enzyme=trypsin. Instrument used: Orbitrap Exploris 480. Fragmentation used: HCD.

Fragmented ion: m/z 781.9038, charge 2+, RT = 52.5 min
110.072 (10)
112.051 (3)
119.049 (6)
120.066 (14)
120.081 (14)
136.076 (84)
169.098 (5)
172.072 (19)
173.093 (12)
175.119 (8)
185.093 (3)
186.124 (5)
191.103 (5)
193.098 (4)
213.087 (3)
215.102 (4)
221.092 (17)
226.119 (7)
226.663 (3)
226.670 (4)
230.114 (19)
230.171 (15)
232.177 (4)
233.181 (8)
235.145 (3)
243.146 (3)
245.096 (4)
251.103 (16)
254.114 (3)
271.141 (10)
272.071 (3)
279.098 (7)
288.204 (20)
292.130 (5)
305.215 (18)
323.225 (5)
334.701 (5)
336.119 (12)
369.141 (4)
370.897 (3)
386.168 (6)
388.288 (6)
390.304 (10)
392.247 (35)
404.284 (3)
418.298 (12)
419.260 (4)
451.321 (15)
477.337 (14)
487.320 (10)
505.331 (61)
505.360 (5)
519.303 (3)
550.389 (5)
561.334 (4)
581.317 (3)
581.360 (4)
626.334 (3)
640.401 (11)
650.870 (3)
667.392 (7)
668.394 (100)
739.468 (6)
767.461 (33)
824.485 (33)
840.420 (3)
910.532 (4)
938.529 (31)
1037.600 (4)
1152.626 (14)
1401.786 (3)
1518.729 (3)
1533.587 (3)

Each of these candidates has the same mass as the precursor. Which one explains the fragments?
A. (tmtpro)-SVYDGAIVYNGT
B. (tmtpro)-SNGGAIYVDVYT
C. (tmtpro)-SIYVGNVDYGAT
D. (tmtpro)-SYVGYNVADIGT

(C)

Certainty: near certain, 99%
Annotation: y1 at 120.066, imm(Y) at 136.076, int. GN at 172.072, y2-H2O at 173.093, y2 at 191.103, int. YG-CO at 193.098, int. VD at 215.102, int. YG at 221.092, y3-H2O at 230.114, int. DY-CO at 251.103, int. VGN at 271.141, int. DY at 279.098, int. YGA at 292.130, whole tag at 305.215, int. DYG at 336.119, int. GNVD at 386.168, b1 at 392.247, a2 at 477.337, b2-H2O at 487.320, b2 at 505.331, a3 at 640.401, b3 at 668.394, a4 at 739.468, b4 at 767.461, b5 at 824.485, a6 at 910.532, b6 at 938.529, b7 at 1037.600, b8 at 1152.626